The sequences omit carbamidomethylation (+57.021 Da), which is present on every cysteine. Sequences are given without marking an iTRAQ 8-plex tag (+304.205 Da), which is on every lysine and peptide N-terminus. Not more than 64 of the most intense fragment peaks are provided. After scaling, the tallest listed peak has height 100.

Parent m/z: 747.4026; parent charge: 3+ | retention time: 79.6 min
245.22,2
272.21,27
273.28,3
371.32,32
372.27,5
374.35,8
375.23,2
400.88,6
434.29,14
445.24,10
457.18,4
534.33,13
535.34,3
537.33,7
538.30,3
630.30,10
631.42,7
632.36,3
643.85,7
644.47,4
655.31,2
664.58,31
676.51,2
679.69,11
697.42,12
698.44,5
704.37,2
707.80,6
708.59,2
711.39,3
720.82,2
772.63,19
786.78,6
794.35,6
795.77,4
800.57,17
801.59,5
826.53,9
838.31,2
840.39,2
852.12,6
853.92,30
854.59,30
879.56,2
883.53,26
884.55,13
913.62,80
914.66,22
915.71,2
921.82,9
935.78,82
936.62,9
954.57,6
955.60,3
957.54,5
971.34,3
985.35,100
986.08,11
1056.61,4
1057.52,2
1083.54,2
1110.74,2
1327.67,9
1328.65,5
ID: EPVVALPFEAGEYYVPR
Confidence: 0.99
Modified residues: only the fixed ones | Formula: C99[13C]7H158N23[15N]O29 | Calculated mass: 2239.1832 Da | Mass error: +1.2 ppm | Share of listed intensity explained: 77% | Bond coverage: 12 of 16 | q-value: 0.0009 | Protein match: Protein BEX2 (Bex2, Q3MKQ1) | Neutral mass: 2239.186 Da | Order not shown by the fragments: P2-V3, V4-A5, P7-F8, P16-R17
Ions assigned: 272.21 = y2, 371.32 = y3, 372.27 = y3 isotope, 434.29 = b1, 534.33 = y4, 535.34 = y4 isotope, 630.30 = b3, 643.85 = b9 2+, 664.58 = y11 2+, 679.69 = b10 2+, 697.42 = y5, 698.44 = y5 isotope, 720.82 = y12 2+, 772.63 = b12 2+, 800.57 = b5, 801.59 = b5 isotope, 826.53 = y6, 853.92 = b13 2+, 883.53 = y7, 884.55 = y7 isotope, 913.62 = b6, 914.66 = b6 isotope, 935.78 = b14 2+, 954.57 = y8, 955.60 = y8 isotope, 985.35 = b15 2+, 1083.54 = y9, 1327.67 = y11, 1328.65 = y11 isotope

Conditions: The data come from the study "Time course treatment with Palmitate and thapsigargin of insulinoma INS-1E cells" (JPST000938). Organism(s): Rattus rattus. Experimental condition: material: INS-1E insulinoma cells; strain: INS-1E. For digestion, trypsin was used. The instrument was LTQ Orbitrap Velos, and the fragmentation method was CID. The fragment scans are low resolution (about ±0.5 m/z).